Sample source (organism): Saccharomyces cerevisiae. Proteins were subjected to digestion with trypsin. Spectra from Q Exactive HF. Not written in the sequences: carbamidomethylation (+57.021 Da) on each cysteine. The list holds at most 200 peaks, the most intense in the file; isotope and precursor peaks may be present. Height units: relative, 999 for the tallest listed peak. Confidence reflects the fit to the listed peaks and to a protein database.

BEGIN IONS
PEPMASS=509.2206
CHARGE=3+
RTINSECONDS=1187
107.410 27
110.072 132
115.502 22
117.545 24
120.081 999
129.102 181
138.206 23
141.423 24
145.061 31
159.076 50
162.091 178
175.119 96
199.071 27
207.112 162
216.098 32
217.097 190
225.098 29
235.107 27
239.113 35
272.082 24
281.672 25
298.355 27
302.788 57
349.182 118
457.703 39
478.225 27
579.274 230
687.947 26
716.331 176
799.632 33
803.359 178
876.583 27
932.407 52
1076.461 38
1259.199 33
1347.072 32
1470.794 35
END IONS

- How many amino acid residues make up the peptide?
  Number of residues: 15.

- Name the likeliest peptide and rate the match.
  - FSAGSGSESHTESSR: 99%

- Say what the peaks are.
  175.119: y1+
349.182: y3+
478.225: y4+
579.274: y5+
716.331: y6+
803.359: y7+
932.407: y8+
1076.461: y10+
235.107: b2+
457.703: y8-H2O++
217.097: b2-H2O+
207.112: a2+
145.061: internal GS
159.076: internal SA
216.098: internal SAG
225.098: internal SH
239.113: internal HT
110.072: immonium H
120.081: immonium F

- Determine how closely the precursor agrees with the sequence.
  Expected m/z 509.2220; deviation -2.7 ppm.

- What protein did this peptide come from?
  Peroxisomal membrane protein PEX25 (PEX25, Q02969), residues 43 to 57.

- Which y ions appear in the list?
  y1, y3, y4, y5, y6, y7, y8 and y10.

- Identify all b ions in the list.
  b2.